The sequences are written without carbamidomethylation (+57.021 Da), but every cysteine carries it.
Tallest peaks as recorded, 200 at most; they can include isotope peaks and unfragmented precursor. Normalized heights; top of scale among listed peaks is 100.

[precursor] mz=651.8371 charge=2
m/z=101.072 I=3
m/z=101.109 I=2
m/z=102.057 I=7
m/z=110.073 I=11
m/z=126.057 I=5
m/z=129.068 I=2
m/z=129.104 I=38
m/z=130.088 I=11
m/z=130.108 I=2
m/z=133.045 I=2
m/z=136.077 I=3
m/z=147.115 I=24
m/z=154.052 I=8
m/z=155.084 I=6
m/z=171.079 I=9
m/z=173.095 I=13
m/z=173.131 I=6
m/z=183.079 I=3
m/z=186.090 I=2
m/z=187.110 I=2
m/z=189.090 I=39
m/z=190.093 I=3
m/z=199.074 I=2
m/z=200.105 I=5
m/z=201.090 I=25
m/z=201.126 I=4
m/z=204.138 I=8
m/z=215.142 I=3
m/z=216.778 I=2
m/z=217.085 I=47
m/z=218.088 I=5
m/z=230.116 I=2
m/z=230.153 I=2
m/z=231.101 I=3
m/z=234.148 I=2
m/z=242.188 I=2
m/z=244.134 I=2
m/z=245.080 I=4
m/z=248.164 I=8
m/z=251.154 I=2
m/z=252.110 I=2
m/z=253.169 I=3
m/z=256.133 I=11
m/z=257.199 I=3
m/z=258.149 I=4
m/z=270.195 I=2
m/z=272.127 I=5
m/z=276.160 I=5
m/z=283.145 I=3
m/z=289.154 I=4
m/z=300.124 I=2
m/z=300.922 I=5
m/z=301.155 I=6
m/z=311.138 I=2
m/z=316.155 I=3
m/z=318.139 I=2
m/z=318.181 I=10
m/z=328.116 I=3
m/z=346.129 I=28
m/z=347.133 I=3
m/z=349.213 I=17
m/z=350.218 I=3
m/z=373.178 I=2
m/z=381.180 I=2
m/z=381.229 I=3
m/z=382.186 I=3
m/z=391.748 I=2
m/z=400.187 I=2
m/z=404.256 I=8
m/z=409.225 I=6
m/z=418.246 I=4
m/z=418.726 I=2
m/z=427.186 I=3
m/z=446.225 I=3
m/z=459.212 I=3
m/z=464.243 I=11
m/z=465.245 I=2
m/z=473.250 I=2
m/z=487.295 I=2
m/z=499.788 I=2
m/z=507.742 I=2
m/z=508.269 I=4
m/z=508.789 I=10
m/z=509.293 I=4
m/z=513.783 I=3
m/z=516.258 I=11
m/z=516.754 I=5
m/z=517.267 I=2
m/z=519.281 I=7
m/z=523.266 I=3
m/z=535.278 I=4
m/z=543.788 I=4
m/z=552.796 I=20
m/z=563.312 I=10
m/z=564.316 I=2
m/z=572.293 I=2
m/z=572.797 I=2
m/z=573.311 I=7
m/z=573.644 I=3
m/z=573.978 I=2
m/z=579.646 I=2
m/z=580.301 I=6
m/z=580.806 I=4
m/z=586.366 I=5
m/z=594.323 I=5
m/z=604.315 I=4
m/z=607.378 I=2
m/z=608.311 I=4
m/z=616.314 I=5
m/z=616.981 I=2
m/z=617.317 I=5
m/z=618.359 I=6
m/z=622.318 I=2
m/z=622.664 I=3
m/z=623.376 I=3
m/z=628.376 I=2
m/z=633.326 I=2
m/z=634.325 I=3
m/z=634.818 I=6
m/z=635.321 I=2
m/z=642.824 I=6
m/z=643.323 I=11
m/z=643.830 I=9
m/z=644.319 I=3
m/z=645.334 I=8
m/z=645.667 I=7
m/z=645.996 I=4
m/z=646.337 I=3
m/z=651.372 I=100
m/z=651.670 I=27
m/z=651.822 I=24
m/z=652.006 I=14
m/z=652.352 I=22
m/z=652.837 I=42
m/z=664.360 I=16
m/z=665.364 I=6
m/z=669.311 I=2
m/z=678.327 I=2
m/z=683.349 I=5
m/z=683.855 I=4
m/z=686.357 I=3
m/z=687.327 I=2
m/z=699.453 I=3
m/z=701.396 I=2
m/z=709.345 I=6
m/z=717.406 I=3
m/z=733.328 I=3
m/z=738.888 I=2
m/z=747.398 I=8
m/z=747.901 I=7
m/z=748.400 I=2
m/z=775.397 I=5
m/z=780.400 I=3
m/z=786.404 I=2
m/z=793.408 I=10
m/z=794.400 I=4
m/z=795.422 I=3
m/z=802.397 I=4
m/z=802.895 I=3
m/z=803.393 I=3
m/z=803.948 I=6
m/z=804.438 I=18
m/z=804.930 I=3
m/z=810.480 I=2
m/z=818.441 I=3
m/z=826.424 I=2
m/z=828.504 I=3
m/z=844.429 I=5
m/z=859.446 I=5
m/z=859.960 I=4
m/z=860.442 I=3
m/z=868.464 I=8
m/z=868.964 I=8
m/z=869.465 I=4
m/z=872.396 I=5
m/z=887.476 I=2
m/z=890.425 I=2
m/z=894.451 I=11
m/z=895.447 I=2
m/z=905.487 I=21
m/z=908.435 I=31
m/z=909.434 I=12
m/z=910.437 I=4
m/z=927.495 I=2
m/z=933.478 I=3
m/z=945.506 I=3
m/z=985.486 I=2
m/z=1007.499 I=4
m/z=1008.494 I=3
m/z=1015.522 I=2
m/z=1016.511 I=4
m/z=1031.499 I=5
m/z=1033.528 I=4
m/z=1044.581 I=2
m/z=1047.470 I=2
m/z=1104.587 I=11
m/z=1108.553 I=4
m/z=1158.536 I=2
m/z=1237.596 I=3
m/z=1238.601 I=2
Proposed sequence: ASLHNADYINGK
Confidence in the match: confident
Modifications: none
Elemental formula: C56H87N17O19
Monoisotopic mass: 1301.6364 Da
Precursor error: +17.8 ppm
Explained intensity: 16%
Measured neutral mass: 1301.660 Da
Labelled peaks:
101.109	imm K
110.073	imm H
129.104	y1-H2O+
130.088	y1-NH3+
130.108	y1-H2O+ iso1
136.077	imm Y
147.115	y1+
187.110	y2-NH3+
204.138	y2+
301.155	y3-NH3+
318.181	y3+
381.229	a4+
382.186	y7-NH3++
409.225	b4+
507.742	y9-NH3++
516.258	y9++
523.266	b5+
594.323	y5+
616.314	y11++
642.824	p-H2O++
643.323	p-NH3++
643.830	p-NH3++ iso1
709.345	y6+
780.400	y7+
872.396	b8+
894.451	y8+
895.447	y8+ iso1
985.486	b9+
1031.499	y9+

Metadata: Sample details: material: bacterial cells; medium: meat simulation medium; time: exponential growth phase. Cleaved with trypsin. The fragmentation method was HCD, and the measurements were made on Q Exactive HF-X.